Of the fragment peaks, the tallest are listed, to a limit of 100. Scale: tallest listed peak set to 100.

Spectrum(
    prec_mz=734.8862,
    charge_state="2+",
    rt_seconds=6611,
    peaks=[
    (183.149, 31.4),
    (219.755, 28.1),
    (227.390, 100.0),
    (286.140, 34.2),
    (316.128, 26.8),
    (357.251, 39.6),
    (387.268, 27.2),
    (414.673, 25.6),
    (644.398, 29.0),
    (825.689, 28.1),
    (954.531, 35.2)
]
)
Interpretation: IDGASAYFSSLPIK (90%)
Mods: none
Formula: C68H105N15O21
Matched intensity: 34%
Bond coverage: 4 of 13
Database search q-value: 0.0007
Order not shown by the fragments: I1-G3, A4-A6, Y7-F8, S9-L11, P12-K14
Identified fragments: {"b3+": 286.140, "y3+": 357.251, "y6+": 644.398, "y8+": 954.531}

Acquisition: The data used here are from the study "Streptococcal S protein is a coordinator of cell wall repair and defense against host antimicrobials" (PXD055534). Sample source (organism): Streptococcus pneumoniae D39. Experimental condition: strain: D39; material: cell lysate; medium: C+Y medium; time: exponential phase (OD600 0.2); extract: GFP-Trap pull-down. Digestion of the proteins employed trypsin. The measurements were made on Orbitrap Exploris 480.